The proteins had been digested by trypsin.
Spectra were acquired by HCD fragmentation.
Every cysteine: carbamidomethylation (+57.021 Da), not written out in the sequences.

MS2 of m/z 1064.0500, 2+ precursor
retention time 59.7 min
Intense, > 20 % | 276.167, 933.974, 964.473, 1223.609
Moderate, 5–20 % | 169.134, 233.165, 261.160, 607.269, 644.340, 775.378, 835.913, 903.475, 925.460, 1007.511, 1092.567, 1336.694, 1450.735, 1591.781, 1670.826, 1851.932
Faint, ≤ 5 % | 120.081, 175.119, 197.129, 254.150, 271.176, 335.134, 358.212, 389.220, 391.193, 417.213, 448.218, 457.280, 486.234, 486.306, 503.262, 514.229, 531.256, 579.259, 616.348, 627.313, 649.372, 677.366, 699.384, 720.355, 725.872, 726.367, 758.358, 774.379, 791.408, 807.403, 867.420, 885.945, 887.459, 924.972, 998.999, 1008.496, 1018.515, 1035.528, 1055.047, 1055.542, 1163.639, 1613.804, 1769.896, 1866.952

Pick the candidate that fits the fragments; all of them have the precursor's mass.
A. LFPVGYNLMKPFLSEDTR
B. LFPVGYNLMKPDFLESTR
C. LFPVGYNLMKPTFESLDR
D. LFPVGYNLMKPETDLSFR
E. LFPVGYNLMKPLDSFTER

Answer A: LFPVGYNLMKPFLSEDTR. Count the b and y ions that match: 27 for A, 25 for B, 23 for C, 24 for D and 23 for E.

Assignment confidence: 99%
Interpreted peaks:
175.119	y(1)
276.167	y(2)
391.193	y(3)
607.269	y(5)
720.355	y(6)
867.420	y(7)
964.473	y(8)
1092.567	y(9)
1223.609	y(10)
1336.694	y(11)
1450.735	y(12)
725.872	y(12)^2
1613.804	y(13)
807.403	y(13)^2
1670.826	y(14)
835.913	y(14)^2
1769.896	y(15)
1866.952	y(16)
933.974	y(16)^2
1007.511	y(17)^2
261.160	b(2)
358.212	b(3)
457.280	b(4)
677.366	b(6)
791.408	b(7)
1035.528	b(9)
1851.932	b(16)
924.972	y(16)-H2O^2
925.460	y(16)-NH3^2
998.999	y(17)-NH3^2
774.379	b(7)-NH3
887.459	b(8)-NH3
1018.515	b(9)-NH3
233.165	a(2)
649.372	a(6)
1055.047	p-H2O^2
1055.542	p-NH3^2
169.134	int(PV-CO)
197.129	int(PV)
254.150	int(PVG)
335.134	int(GYN)
417.213	int(PVGY)
448.218	int(GYNL)
486.306	int(KPFL)
531.256	int(PVGYN)
644.340	int(PVGYNL)
120.081	imm F
726.367	y(12)^2 M+1